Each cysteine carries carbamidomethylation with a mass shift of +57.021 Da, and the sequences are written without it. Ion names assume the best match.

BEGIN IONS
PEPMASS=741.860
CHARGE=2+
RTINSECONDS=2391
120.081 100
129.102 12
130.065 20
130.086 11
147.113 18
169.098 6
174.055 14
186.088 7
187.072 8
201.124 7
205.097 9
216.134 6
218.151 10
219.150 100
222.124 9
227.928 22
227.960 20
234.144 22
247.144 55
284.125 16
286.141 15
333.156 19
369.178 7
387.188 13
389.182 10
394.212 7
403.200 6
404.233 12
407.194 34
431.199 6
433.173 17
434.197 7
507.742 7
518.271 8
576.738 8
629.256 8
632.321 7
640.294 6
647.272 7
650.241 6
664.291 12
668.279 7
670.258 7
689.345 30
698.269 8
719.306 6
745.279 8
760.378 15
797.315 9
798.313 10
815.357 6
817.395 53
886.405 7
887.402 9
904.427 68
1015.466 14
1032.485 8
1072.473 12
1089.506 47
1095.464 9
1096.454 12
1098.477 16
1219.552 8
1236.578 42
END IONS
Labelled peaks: imm(F) 120.081 | a2 219.150 | y9 904.427 | b2 247.144 | y8 817.395 | y11 1089.506 | y12 1236.578 | y6 689.345 | int. FGQ 333.156 | y1 147.113 | y7 760.378 | y10-NH3 1015.466 | y3 404.233 | y1-H2O 129.102 | y11-NH3 1072.473 | y1-NH3 130.086 | y2 218.151 | int. FG 205.097 | y9-NH3 887.402 | y10 1032.485 | y4 518.271 | y12-NH3 1219.552 | y2-NH3 201.124 | y5 632.321 | b3 394.212 | int. GQ 186.088 | y10-H2O^2 507.742
Leading candidate: FVFGQSGAGNNWAK
Probability correct: 99%
Elemental formula: C68H95N19O19
Monoisotopic mass: 1481.7052 Da
Matched intensity: 63%
Cleavages seen: 12 of 13
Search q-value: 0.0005
Measured neutral mass: 1481.705 Da
Stretches of unproven order: F1-V2

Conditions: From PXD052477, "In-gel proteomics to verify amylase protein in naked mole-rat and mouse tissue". Species in the dataset: Mus musculus and Heterocephalus glaber. The sample: extract: in-gel tryptic digest. Peptides were generated by digestion with trypsin. Which instrument and fragmentation? Orbitrap Exploris 480 and HCD.